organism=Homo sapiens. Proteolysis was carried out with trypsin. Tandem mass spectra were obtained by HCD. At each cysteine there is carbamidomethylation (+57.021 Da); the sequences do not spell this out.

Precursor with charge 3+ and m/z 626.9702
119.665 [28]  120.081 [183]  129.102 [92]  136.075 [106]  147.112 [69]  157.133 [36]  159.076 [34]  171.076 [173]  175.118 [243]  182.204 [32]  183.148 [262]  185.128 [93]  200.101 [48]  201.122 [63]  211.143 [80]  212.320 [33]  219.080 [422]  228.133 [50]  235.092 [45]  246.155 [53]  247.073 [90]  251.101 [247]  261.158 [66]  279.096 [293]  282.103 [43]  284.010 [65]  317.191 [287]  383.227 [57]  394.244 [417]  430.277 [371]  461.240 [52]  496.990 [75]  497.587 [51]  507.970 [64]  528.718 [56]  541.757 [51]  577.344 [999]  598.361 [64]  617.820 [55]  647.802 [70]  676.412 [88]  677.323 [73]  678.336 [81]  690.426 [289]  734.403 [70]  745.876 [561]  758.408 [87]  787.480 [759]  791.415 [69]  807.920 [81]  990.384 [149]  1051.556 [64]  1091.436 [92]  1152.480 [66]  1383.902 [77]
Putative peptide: DMQDNKEETPLFLAAR isolated at M+1, fairly high
Modified residues: none; Chemical formula: C80H128N22O28S; Matched intensity: 59%; Bond coverage: 9 of 15; Protein: Neurogenic locus notch homolog protein 2 (NOTCH2, Q04721); Protein's organism: Homo sapiens; Measured neutral mass: 1877.889 Da (M+1 peak); Order not shown by the fragments: D1-M2, Q3-E8
Identified fragments: y5 (577.34) | y7 (787.48) | a2 (219.08) | y7^2 (394.24) | y4 (430.28) | y6 (690.43) | y3 (317.19) | PL-28 internal (183.15) | y1 (175.12) | Imm-F (120.08) | b8 (990.38) | LA internal (185.13) | b9 (1091.44) | b2 (247.07) | PL internal (211.14) | LF internal (261.16) | y2 (246.16) | LA-28 internal (157.13)